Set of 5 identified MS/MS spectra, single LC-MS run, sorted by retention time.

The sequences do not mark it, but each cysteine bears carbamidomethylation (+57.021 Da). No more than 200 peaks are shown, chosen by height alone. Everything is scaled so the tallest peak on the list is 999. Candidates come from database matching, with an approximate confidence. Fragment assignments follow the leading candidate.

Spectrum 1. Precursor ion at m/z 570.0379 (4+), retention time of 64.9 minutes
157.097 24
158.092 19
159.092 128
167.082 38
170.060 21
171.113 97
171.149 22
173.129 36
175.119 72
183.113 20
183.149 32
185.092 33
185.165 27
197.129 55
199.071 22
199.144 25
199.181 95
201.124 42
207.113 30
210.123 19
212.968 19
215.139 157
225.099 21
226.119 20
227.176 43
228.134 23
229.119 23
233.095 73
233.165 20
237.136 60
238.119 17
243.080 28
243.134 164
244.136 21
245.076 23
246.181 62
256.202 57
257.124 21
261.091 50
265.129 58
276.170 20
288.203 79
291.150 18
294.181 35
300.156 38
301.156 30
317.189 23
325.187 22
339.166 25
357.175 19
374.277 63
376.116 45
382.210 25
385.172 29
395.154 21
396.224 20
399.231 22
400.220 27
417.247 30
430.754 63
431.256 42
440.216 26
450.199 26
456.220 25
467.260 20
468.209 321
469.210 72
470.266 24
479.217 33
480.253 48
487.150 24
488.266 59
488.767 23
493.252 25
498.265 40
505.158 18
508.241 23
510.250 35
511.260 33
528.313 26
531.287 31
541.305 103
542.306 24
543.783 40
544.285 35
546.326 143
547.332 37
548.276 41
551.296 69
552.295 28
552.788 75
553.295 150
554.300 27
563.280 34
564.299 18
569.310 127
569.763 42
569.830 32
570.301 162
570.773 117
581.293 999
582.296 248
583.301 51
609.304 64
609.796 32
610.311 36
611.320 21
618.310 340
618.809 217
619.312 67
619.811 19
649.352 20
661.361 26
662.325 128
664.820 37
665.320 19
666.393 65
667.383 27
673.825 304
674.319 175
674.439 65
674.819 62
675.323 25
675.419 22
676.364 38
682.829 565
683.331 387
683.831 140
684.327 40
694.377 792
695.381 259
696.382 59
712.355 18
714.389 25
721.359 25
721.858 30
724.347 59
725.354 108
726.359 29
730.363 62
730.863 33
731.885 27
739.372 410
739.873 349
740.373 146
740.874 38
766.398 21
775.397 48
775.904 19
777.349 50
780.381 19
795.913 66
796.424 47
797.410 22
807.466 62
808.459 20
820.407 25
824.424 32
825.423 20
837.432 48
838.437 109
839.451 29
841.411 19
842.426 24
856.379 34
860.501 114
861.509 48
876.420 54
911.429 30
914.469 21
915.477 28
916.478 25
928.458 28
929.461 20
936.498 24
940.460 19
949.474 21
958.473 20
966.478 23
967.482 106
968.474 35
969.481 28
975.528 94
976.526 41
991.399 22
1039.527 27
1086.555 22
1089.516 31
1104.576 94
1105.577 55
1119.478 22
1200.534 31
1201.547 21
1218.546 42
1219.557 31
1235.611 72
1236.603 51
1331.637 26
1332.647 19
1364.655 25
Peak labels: 246.181 y2; 374.277 y3; 546.326 y5; 860.501 y7; 430.754 y7^2+; 975.528 y8; 488.266 y8^2+; 1104.576 y9; 552.788 y9^2+; 1235.611 y10; 618.310 y10^2+; 1364.655 y11; 682.829 y11^2+; 739.372 y12^2+; 493.252 y12^3+; 795.913 y13^2+; 528.313 y5-H2O; 1086.555 y9-H2O; 543.783 y9-H2O^2+; 609.304 y10-H2O^2+; 609.796 y10-NH3^2+; 673.825 y11-H2O^2+; 730.363 y12-H2O^2+; 376.116 int(MED); 385.172 int(GPTE); 400.220 int(GDKV); 505.158 int(EMED); 159.092 W immonium; 431.256 y7^2+ 13C; 488.767 y8^2+ 13C; 544.285 y9-H2O^2+ 13C; 547.332 y5 13C; 618.809 y10^2+ 13C; 619.312 y10^2+ 13C2; 619.811 y10^2+ 13C3; 683.331 y11^2+ 13C; 683.831 y11^2+ 13C2; 684.327 y11^2+ 13C3; 730.863 y12-H2O^2+ 13C; 739.873 y12^2+ 13C; 740.373 y12^2+ 13C2; 740.874 y12^2+ 13C3; 861.509 y7 13C; 976.526 y8 13C; 1105.577 y9 13C
Candidate sequences:
- (ac)-M(ox)GPTELLIEMEDWKGDKVK | 90%

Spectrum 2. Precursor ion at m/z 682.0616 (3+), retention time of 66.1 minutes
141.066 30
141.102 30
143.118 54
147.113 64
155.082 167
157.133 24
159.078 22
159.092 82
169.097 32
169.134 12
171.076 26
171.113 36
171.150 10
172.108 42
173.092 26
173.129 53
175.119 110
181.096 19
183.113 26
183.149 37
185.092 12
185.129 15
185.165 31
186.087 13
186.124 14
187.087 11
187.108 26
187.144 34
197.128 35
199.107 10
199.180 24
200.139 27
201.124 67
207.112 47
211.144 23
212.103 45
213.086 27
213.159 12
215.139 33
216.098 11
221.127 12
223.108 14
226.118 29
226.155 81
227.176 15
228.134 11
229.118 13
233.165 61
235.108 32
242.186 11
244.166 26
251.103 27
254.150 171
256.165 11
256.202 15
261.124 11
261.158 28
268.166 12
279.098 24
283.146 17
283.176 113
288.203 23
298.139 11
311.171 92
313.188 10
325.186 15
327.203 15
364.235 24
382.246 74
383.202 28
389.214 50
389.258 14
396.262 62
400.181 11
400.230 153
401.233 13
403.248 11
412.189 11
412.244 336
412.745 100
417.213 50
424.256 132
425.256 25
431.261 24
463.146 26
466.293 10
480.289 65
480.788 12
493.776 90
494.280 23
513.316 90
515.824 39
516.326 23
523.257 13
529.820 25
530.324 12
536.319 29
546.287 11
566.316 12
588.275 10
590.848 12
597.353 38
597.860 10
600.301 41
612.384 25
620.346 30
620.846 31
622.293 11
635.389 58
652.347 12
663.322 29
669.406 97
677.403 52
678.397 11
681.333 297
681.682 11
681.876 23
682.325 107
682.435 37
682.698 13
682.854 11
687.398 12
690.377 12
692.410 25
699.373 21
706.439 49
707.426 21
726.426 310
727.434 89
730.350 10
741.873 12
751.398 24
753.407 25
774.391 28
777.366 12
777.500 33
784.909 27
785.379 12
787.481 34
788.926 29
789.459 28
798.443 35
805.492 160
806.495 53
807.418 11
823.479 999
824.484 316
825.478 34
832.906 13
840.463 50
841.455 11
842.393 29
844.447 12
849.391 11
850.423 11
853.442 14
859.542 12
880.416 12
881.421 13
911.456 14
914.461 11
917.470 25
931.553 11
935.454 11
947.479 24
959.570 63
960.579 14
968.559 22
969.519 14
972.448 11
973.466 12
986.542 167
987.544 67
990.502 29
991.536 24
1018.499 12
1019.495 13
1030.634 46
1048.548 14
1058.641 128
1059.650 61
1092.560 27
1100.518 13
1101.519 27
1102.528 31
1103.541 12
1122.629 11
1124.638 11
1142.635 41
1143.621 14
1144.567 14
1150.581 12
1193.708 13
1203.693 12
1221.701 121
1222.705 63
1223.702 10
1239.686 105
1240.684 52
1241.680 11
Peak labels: 175.119 y1; 400.230 y4; 513.316 y5; 612.384 y6; 669.406 y7; 726.426 y8; 823.479 y9; 412.244 y9^2+; 986.542 y10; 493.776 y10^2+; 1142.635 y12; 1239.686 y13; 620.346 y13^2+; 155.082 b2; 283.176 b3; 382.246 b4; 536.319 b6; 635.389 b7; 692.410 b8; 805.492 b9; 403.248 b9^2+; 959.570 b11; 480.289 b11^2+; 1058.641 b12; 529.820 b12^2+; 1221.701 b13; 383.202 y4-NH3; 969.519 y10-NH3; 364.235 b4-H2O; 183.113 b4-NH3^2+; 787.481 b9-H2O; 1203.693 b13-H2O; 777.500 a9; 1193.708 a13; 143.118 int(GL-CO); 169.134 int(VP-CO); 171.113 int(GL); 183.149 int(LP-CO); 185.165 int(VL-CO); 186.124 int(GK); 197.128 int(VP); 211.144 int(LP); 212.103 int(PGG); 213.159 int(VL); 226.118 int(PGA); 254.150 int(VPG); 261.124 int(YP); 268.166 int(GLP); 311.171 int(PGVG); 325.186 int(GLPG); 327.203 int(GVGL); 417.213 int(PGVY); 424.256 int(PGVGL); 401.233 y4 13C; 412.745 y9^2+ 13C; 425.256 int(PGVGL) 13C; 480.788 b11^2+ 13C; 494.280 y10^2+ 13C; 530.324 b12^2+ 13C; 620.846 y13^2+ 13C; 727.434 y8 13C; 806.495 b9 13C; 824.484 y9 13C; 960.579 b11 13C; 987.544 y10 13C; 1059.650 b12 13C; 1222.705 b13 13C; 1223.702 b13 13C2; 1240.684 y13 13C; 1241.680 y13 13C2
Candidate sequences:
- PGKVPGVGLPGVYPGGVLPGAR | 99%

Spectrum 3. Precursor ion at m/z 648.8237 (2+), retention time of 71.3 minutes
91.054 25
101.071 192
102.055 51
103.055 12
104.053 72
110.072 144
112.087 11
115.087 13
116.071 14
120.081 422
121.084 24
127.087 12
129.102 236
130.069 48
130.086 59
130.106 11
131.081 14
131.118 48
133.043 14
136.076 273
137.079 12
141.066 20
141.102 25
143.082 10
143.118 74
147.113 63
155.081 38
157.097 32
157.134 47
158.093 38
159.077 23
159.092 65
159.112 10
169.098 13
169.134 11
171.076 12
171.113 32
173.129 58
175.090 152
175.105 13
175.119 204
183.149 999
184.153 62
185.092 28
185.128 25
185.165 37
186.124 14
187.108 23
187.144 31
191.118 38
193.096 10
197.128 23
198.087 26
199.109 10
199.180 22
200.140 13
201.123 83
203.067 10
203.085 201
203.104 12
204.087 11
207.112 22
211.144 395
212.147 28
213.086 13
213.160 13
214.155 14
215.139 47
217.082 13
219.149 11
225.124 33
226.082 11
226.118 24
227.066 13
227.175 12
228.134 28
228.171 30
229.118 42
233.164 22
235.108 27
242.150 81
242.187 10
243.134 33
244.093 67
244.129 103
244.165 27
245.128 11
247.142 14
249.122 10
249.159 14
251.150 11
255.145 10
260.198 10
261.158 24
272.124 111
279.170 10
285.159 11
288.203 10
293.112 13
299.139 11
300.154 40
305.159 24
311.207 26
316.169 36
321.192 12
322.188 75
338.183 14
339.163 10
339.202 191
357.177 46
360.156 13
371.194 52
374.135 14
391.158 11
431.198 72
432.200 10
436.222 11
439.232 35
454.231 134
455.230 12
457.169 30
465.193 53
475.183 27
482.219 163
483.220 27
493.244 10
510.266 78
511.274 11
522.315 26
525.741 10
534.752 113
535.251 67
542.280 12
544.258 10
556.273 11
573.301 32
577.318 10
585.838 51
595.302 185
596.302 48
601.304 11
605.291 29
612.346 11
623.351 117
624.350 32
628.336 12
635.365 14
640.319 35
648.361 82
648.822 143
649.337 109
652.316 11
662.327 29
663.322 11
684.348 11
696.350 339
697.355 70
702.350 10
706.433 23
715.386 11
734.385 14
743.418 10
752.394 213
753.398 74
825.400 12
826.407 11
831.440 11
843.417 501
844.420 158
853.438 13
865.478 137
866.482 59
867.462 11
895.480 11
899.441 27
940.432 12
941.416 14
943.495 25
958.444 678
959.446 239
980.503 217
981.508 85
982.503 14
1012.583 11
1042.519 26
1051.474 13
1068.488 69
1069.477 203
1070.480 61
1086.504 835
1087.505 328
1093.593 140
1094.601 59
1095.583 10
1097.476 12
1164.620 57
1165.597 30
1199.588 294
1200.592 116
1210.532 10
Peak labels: 175.119 y1; 322.188 y2; 482.219 y3; 595.302 y4; 696.350 y5; 843.417 y6; 958.444 y7; 1086.504 y8; 1199.588 y9; 211.144 b2; 339.202 b3; 454.231 b4; 601.304 b5; 702.350 b6; 158.093 y1-NH3; 305.159 y2-NH3; 465.193 y3-NH3; 825.400 y6-H2O; 940.432 y7-H2O; 941.416 y7-NH3; 1068.488 y8-H2O; 1069.477 y8-NH3; 534.752 y8-H2O^2+; 321.192 b3-H2O; 436.222 b4-H2O; 183.149 a2; 311.207 a3; 573.301 a5; 648.822 p^2+; 187.144 int(TL-CO); 197.128 int(TL-H2O); 214.155 int(LQ-CO); 215.139 int(TL); 242.150 int(LQ); 244.093 int(QN(deam)); 249.122 int(FT); 357.177 int(LQN(deam)); 391.158 int(QN(deam)F); 101.071 Q immonium; 112.087 R-NH3 immonium; 120.081 F immonium; 133.043 C(cam) immonium; 121.084 F immonium 13C; 184.153 a2 13C; 212.147 b2 13C; 483.220 y3 13C; 535.251 y8-H2O^2+ 13C; 596.302 y4 13C; 697.355 y5 13C; 826.407 y6-H2O 13C; 844.420 y6 13C; 959.446 y7 13C; 1070.480 y8-NH3 13C; 1087.505 y8 13C; 1200.592 y9 13C
Candidate sequences:
- PLQN(deam)FTLCFR | 99%

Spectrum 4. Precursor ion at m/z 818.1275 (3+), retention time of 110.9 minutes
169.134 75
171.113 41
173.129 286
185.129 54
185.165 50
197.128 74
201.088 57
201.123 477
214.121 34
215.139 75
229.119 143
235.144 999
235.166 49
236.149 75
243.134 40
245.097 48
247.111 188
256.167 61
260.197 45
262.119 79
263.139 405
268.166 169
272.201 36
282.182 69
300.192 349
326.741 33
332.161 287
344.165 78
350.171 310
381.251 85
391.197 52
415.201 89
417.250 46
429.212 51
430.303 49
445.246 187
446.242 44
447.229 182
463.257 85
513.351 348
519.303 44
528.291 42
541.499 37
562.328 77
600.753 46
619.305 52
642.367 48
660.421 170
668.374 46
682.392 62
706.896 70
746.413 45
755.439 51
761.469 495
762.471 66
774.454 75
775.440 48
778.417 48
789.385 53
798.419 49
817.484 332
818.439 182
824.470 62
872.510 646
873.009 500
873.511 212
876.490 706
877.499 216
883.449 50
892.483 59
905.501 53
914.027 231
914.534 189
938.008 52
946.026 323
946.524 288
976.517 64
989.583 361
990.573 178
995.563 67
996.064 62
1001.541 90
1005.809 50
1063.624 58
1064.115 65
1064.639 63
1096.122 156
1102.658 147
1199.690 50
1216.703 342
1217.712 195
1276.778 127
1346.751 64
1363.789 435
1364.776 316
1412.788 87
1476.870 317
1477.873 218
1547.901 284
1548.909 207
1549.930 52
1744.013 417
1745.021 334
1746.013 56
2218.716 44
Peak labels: 513.351 y4; 660.421 y5; 761.469 y6; 876.490 y7; 989.583 y8; 1102.658 y9; 1216.703 y10; 1363.789 y11; 682.392 y11^2+; 1476.870 y12; 1547.901 y13; 774.454 y13^2+; 1744.013 y15; 872.510 y15^2+; 946.026 y16^2+; 995.563 y17^2+; 263.139 b2; 350.171 b3; 463.257 b4; 562.328 b5; 976.517 b9; 1199.690 y10-NH3; 1346.751 y11-NH3; 914.027 y16-CH4SO^2+; 332.161 b3-H2O; 445.246 b4-H2O; 235.144 a2; 169.134 int(PV-CO); 171.113 int(VA); 173.129 int(SL-CO); 185.129 int(AL); 197.128 int(PV); 201.123 int(SL); 229.119 int(ID); 245.097 int(M(ox)P); 247.111 int(VM(ox)); 262.119 int(FN); 268.166 int(PVA); 282.182 int(VSL-H2O); 300.192 int(VSL); 344.165 int(VM(ox)P); 381.251 int(PVAL); 415.201 int(M(ox)PVA); 446.242 int(ALFN); 447.229 int(SLVM(ox)); 236.149 a2 13C; 762.471 y6 13C; 873.009 y15^2+ 13C; 873.511 y15^2+ 13C2; 877.499 y7 13C; 914.534 y16-CH4SO^2+ 13C; 946.524 y16^2+ 13C; 996.064 y17^2+ 13C; 1217.712 y10 13C; 1477.873 y12 13C; 1548.909 y13 13C; 1745.021 y15 13C; 1746.013 y15 13C2
Candidate sequences:
- YVSLVM(ox)PVALFNLIDTFPLRK | 99%

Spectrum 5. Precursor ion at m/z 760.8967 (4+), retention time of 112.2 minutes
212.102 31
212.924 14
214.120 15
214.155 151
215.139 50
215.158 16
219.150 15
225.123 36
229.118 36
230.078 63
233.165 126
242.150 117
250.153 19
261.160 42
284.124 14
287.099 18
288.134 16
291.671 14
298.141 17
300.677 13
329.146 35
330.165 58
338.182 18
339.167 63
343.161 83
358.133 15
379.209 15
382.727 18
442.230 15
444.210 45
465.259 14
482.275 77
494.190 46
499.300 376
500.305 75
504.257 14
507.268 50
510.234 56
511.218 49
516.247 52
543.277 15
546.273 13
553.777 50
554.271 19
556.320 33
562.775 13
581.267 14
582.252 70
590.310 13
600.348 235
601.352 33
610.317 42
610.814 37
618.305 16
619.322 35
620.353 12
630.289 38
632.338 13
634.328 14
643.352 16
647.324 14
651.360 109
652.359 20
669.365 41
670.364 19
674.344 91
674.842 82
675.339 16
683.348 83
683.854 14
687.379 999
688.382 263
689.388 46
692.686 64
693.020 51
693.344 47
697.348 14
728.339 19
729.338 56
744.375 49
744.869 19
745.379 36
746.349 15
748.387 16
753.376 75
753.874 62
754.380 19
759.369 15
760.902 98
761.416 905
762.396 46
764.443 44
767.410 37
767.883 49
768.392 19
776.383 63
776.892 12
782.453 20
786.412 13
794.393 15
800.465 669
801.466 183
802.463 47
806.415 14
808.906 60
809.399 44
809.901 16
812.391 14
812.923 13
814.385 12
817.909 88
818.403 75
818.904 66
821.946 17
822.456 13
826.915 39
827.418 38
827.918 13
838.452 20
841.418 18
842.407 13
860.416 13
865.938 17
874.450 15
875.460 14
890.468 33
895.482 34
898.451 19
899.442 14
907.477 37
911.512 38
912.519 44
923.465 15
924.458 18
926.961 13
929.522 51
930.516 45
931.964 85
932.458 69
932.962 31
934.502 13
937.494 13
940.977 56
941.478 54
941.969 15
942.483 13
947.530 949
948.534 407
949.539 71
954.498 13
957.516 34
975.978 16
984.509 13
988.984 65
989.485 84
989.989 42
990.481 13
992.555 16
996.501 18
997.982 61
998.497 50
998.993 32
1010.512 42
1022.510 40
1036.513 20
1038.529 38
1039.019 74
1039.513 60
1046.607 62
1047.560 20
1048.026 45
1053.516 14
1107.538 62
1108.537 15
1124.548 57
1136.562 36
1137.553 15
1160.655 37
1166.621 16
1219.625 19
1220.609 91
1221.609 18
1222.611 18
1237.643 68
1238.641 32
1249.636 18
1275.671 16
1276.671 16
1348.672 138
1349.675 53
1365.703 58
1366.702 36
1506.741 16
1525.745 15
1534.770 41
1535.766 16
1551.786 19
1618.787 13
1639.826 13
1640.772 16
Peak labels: 499.300 y4; 250.153 y4^2+; 600.348 y5; 300.677 y5^2+; 687.379 y6; 800.465 y7; 947.530 y8; 1046.607 y9; 1160.655 y10; 1275.671 y11; 838.452 y14^2+; 242.150 b2; 746.349 b7; 1053.516 b10; 1124.548 b11; 562.775 b11^2+; 1237.643 b12; 619.322 b12^2+; 1365.703 b13; 683.348 b13^2+; 1551.786 b14; 776.383 b14^2+; 826.915 b15^2+; 940.977 b17^2+; 997.982 b18^2+; 482.275 y4-NH3; 291.671 y5-H2O^2+; 669.365 y6-H2O; 782.453 y7-H2O; 929.522 y8-H2O; 465.259 y8-H2O^2+; 225.123 b2-NH3; 338.182 b3-H2O; 339.167 b3-NH3; 510.234 b5-H2O; 511.218 b5-NH3; 581.267 b6-H2O; 582.252 b6-NH3; 728.339 b7-H2O; 841.418 b8-H2O; 842.407 b8-NH3; 898.451 b9-H2O; 899.442 b9-NH3; 1107.538 b11-NH3; 553.777 b11-H2O^2+; 554.271 b11-NH3^2+; 1219.625 b12-H2O; 1220.609 b12-NH3; 610.317 b12-H2O^2+; 1348.672 b13-NH3; 674.344 b13-H2O^2+; 1534.770 b14-NH3; 767.883 b14-NH3^2+; 817.909 b15-H2O^2+; 874.450 b16-H2O^2+; 931.964 b17-H2O^2+; 988.984 b18-H2O^2+; 1038.529 b19-H2O^2+; 1039.019 b19-NH3^2+; 214.155 a2; 760.902 p^4+; 212.102 int(PN); 214.120 int(NV); 215.139 int(TL); 229.118 int(LD); 230.078 int(DN); 233.165 int(FI-CO); 261.160 int(FI); 287.099 int(NGD); 288.134 int(WT); 329.146 int(DNV); 330.165 int(TLD); 343.161 int(LDN); 379.209 int(IGHA); 442.230 int(LDNV); 444.210 int(TLDN); 516.247 int(WTLD); 215.158 a2 13C; 500.305 y4 13C; 601.352 y5 13C; 610.814 b12-H2O^2+ 13C; 670.364 y6-H2O 13C; 674.842 b13-H2O^2+ 13C; 675.339 b13-H2O^2+ 13C2; 683.854 b13^2+ 13C; 688.382 y6 13C; 689.388 y6 13C2; 768.392 b14-NH3^2+ 13C; 801.466 y7 13C; 802.463 y7 13C2; 827.418 b15^2+ 13C; 827.918 b15^2+ 13C2; 932.458 b17-H2O^2+ 13C; 932.962 b17-H2O^2+ 13C2; 941.478 b17^2+ 13C; 948.534 y8 13C; 949.539 y8 13C2; 989.485 b18-H2O^2+ 13C; 989.989 b18-H2O^2+ 13C2; 1039.513 b19-NH3^2+ 13C; 1108.537 b11-NH3 13C; 1221.609 b12-NH3 13C; 1222.611 b12-NH3 13C2; 1238.641 b12 13C; 1276.671 y11 13C; 1349.675 b13-NH3 13C; 1366.702 b13 13C; 1535.766 b14-NH3 13C
Candidate sequences:
- QLNGDAFIGHALQWTLDNVFLSTPNLR | 99%

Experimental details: Sample organism: Homo sapiens. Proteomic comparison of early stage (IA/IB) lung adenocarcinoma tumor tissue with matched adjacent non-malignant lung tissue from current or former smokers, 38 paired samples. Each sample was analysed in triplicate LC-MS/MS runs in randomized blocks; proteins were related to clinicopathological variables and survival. The sample: material: lung tissue; clinical group: lung adenocarcinoma tumor; method: nanoLC-MS/MS, Q Exactive Plus, data-dependent, label-free. Enzyme used for proteolysis: trypsin. Method used for fragmentation: HCD.